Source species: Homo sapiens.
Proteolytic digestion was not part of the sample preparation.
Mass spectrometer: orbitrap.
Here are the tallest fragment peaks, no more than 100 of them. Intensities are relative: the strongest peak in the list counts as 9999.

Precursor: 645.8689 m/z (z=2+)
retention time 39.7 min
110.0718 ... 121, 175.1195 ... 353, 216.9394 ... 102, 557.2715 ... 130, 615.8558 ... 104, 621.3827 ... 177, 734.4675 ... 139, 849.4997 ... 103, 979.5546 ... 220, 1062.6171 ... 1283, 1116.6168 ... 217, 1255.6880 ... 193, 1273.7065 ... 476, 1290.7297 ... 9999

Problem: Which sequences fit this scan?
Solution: VEGRDIPIVHR
Certainty: very high

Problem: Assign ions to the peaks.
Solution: 1290.7297 (precursor), 1062.6171 (y9), 175.1195 (y1), 979.5546 (b9), 1116.6168 (b10), 621.3827 (y5), 734.4675 (y6), 557.2715 (b5), 110.0718 (imm(H)), 849.4997 (y7)

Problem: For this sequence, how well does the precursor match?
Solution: Calculated m/z 645.8675 implies an error of +2.2 ppm.

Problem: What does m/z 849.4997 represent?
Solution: mz=849.4997; ion=y7; description=the last 7 residues (DIPIVHR), charge 1+

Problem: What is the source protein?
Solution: Signal peptidase complex catalytic subunit SEC11C (SEC11C, Q9BY50), residues 99 to 109.